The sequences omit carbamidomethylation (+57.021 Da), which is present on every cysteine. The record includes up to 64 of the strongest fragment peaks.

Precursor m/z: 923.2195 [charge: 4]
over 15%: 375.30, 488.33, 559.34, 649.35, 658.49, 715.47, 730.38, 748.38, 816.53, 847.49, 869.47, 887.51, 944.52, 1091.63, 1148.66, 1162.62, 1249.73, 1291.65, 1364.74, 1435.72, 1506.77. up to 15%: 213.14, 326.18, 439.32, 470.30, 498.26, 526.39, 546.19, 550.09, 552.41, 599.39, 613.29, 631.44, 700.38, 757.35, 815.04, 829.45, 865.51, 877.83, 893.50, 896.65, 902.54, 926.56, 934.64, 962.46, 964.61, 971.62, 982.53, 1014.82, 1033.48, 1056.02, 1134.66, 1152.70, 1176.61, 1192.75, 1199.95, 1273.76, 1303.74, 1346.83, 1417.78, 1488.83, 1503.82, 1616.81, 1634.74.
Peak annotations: 375.30 = y3 | 470.30 = y4-H2O | 488.33 = y4 | 546.19 = y11^2+ | 559.34 = y5 | 631.44 = b6-H2O | 649.35 = b6 | 658.49 = y6 | 715.47 = y7 | 730.38 = b7-H2O | 748.38 = b7 | 816.53 = y8 | 829.45 = b8-H2O | 847.49 = b8 | 865.51 = b16^2+ | 869.47 = y9-H2O | 887.51 = y9 | 926.56 = y10-H2O | 944.52 = y10 | 962.46 = b9 | 1033.48 = b10 | 1091.63 = y11 | 1148.66 = y12 | 1162.62 = b11 | 1249.73 = y13 | 1291.65 = b12 | 1364.74 = y14 | 1417.78 = y15-H2O | 1435.72 = y15 | 1503.82 = b14 | 1506.77 = y16 | 1616.81 = b15 | 1634.74 = y17
Best candidate: VTTFEAVVDAEEPDLILGGVQAADTGFGATGVALAER
How sure: 99%
Formula: C162H257N41O57
Calculated mass: 3688.8472 Da
Precursor error: +0.5 ppm
Intensity explained: 76%
Precursor neutral mass: 3688.849 Da
Order not shown by the fragments: V1-A6, P13-D14, L17-V20, A35-R37

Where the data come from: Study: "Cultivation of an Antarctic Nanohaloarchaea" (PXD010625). The sample: run type: fraction series; organism: Candidatus Nanohaloarchaeum antarcticus with Halorubrum lacusprofundi (enrichment co-culture); material: cells (whole cell protein extract); extract: SDS-PAGE gel slice, in-gel trypsin digest; fraction: gel slice below 52 kDa. The sample was digested using trypsin. Instrument | Orbitrap Fusion Lumos. Fragments were measured at unit resolution, so match them within 0.5 m/z.